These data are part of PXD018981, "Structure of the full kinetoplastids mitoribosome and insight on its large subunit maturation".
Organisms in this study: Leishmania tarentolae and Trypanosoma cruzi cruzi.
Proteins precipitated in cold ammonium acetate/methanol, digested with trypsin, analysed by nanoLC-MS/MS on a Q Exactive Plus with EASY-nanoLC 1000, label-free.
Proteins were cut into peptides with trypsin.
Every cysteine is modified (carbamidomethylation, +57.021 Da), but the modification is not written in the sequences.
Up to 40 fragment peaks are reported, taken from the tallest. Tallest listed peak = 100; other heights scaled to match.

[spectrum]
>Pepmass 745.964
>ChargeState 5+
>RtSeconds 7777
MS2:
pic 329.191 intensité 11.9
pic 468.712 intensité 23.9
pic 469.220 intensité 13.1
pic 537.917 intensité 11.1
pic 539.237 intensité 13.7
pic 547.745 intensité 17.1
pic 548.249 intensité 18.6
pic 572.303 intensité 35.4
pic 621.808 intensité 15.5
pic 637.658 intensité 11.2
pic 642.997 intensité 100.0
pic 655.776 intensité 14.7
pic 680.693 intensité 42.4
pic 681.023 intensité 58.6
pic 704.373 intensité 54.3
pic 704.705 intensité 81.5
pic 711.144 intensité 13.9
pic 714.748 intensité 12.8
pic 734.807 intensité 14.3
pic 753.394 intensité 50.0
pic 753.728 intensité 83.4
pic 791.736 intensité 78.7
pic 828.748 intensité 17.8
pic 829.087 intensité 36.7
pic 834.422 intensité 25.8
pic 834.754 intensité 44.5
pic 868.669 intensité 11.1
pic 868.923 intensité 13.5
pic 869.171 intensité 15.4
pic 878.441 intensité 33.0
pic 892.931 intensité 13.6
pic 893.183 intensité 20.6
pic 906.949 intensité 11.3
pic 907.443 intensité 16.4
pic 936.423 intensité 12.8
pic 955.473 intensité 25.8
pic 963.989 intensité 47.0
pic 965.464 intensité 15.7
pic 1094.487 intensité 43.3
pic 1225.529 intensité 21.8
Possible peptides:
#1 TGPFDRQYEMQDFALPDLELERPRHPEEGPR: highly likely
Modifications: none; Formula: C163H245N47O52S; Bonds covered: 9 of 30; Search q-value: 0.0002; Protein match: Putative thiosulfate sulfurtransferase, mitochondrial (C4B63_18g165, A0A2V2VMV5); Protein positions: 209-239; Species: Trypanosoma cruzi; Observed mass: 3724.784 Da
Fragment assignments: 329.191 (y3), 539.237 (b9-NH3²⁺), 547.745 (b9²⁺), 548.249 (b9²⁺ isotope), 572.303 (y14³⁺), 642.997 (y16³⁺), 680.693 (y17³⁺), 681.023 (y17³⁺ isotope), 704.373 (y18³⁺), 704.705 (y18³⁺ isotope), 734.807 (b12²⁺), 753.394 (y19³⁺), 753.728 (y19³⁺ isotope), 791.736 (y20³⁺), 834.422 (y21³⁺), 834.754 (y21³⁺ isotope), 906.949 (y15-NH3²⁺), 907.443 (y15-NH3²⁺ isotope), 955.473 (y16-NH3²⁺), 963.989 (y16²⁺), 1094.487 (b9), 1225.529 (b10)